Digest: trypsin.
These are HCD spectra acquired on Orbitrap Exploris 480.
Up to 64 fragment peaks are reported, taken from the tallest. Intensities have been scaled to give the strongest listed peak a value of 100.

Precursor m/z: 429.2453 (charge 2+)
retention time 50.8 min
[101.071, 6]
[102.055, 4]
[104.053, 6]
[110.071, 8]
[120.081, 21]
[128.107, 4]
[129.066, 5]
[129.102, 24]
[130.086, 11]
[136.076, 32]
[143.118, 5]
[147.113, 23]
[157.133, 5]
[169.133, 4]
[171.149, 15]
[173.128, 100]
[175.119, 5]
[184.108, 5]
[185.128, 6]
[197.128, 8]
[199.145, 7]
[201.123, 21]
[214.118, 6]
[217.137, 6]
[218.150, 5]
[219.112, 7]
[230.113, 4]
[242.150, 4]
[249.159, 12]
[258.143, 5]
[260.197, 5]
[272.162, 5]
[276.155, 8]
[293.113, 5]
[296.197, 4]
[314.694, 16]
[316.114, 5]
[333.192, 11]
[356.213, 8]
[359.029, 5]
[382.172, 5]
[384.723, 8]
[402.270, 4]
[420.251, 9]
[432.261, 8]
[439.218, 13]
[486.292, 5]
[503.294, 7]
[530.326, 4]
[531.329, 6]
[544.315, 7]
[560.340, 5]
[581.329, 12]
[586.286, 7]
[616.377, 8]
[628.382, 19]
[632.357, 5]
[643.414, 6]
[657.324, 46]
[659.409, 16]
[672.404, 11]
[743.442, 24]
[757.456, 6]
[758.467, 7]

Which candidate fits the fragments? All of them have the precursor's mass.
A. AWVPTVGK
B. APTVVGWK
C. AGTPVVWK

Option C, AGTPVVWK. The b and y ion matches total 1 for A, 2 for B and 8 for C.

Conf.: 90%
What each peak is: y1 at 147.113; y2 at 333.192; y3 at 432.261; y4 at 531.329; y5 at 628.382; y5 2+ at 314.694; b2 at 129.066; b3 at 230.113; y1-H2O at 129.102; y1-NH3 at 130.086; y6-H2O 2+ at 356.213; y7-H2O 2+ at 384.723; a2 at 101.071
Another precursor seems to contribute: VNIQLAAK (2+), giving b2 at 214.118; y2 at 218.150; y4 at 402.270; y5 at 530.326; y6 at 643.414; y7 at 757.456